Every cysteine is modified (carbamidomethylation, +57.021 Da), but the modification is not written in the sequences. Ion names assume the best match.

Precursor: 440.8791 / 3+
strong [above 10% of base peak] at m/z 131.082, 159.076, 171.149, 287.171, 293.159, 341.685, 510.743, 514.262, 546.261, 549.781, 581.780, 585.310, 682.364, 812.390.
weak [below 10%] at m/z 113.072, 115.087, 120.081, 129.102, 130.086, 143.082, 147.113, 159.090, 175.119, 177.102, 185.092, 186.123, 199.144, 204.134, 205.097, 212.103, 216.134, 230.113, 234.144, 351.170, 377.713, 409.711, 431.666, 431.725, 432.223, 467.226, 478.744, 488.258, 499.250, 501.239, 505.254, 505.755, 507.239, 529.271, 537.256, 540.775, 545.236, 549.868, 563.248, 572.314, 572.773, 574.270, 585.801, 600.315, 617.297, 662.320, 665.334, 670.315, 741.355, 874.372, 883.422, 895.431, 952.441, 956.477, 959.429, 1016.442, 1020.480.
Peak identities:
  131.082 a2
  581.780 y11++
  159.076 b2
  549.781 y11-CH4SO++
  546.261 y10++
  510.743 y9++
  514.262 y10-CH4SO++
  287.171 y3-CH4SO
  129.102 y1-H2O
  143.082 int. AA
  204.134 y2
  115.087 int. AA-CO
  351.170 y3
  147.113 y1
  230.113 b3
  563.248 y5
  617.297 y12++
  741.355 b8-NH3
  478.744 y9-CH4SO++
  409.711 y7++
  130.086 y1-NH3
  499.250 y5-CH4SO
  186.123 y2-H2O
  572.773 y11-H2O++
  956.477 y9-CH4SO
  537.256 y10-H2O++
  952.441 b10-H2O
  212.103 b3-H2O
  1020.480 y9
  377.713 y7-CH4SO++
  545.236 y5-H2O
  662.320 y6
  467.226 y8++
Match: SAAASDRVPDM(+15.99)GK, 99%
Modified residues: oxidation on M11; Chemical formula: C52H89N17O21S; Calculated monoisotopic mass: 1319.6140 Da; Intensity explained: 56%; Bonds covered: 11 of 12; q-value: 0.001; Protein match: plastoquinol--plastocyanin reductase (AXG93_3384s1660, A0A176WH77); Position in protein: 52-64; Taxon: Marchantia polymorpha; Measured neutral mass: 1319.615 Da; Termini: one end was not made by the enzyme; Residues whose order the peaks leave open: P9-D10

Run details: The sample under study is from Marchantia polymorpha. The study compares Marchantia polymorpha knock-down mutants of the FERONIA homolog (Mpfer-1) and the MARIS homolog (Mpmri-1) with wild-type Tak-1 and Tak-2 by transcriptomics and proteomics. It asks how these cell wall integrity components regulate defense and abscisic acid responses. Recorded for this sample: run type: fraction series; material: thallus with rhizoids; pooled conditions: Tak-1, Tak-2, Mpfer-1, Mpmri-1; extract: strong cation exchange fractionation; fraction: SCX fraction 5. Proteolysis was carried out with trypsin. The peptide ions were fragmented by HCD; the mass spectrometer was Q Exactive Plus.